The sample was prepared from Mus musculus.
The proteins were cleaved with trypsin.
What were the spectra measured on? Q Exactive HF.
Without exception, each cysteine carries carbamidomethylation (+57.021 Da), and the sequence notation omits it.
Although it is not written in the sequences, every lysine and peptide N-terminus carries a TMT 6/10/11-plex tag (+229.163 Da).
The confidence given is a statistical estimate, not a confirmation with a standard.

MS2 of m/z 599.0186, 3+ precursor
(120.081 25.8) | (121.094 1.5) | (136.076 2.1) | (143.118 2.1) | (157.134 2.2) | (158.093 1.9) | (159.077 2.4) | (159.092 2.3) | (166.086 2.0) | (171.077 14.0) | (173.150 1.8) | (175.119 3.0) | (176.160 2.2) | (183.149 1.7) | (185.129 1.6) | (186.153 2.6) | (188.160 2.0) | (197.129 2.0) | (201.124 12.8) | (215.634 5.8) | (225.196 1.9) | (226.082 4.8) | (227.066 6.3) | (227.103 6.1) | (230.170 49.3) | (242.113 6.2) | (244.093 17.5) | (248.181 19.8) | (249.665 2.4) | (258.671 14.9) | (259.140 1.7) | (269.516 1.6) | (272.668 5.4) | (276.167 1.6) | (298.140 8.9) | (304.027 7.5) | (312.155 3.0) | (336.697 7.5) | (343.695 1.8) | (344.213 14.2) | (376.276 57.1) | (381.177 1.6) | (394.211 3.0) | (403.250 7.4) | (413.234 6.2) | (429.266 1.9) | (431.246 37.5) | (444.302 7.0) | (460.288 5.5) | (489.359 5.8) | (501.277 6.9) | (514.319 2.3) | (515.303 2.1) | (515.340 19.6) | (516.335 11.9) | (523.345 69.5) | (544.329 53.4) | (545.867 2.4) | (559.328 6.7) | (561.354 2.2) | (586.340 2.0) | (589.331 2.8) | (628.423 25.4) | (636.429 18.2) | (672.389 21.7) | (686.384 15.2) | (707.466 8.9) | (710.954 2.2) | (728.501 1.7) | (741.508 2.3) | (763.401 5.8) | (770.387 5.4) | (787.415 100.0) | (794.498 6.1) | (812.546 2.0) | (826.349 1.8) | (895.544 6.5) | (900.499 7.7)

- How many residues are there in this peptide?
  Length: 12 residues.

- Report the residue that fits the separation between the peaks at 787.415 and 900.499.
  A residue mass of 113.084, that of leucine or isoleucine (L/I), matches the observed gap of 113.084.

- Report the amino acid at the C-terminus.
  Lysine [K].

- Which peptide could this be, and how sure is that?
  NSIQDITSALFK
Confidence: secure, 99%

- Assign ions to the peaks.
  y1 = 376.276 | y2 = 523.345 | y3 = 636.429 | y4 = 707.466 | y5 = 794.498 | y6 = 895.544 | b1 = 344.213 | b2 = 431.246 | b3 = 544.329 | b4 = 672.389 | b5 = 787.415 | b6 = 900.499 | b2-H2O = 413.234 | b5-NH3 = 770.387 | a2 = 403.250 | a3 = 516.335 | AL-CO internal = 157.134 | SA internal = 159.077 | AL internal = 185.129 | SI internal = 201.124 | QD internal = 244.093 | immonium F = 120.081 | whole tag = 230.170

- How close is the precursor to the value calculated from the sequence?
  The error is +2.6 ppm, given a calculated m/z of 599.0170.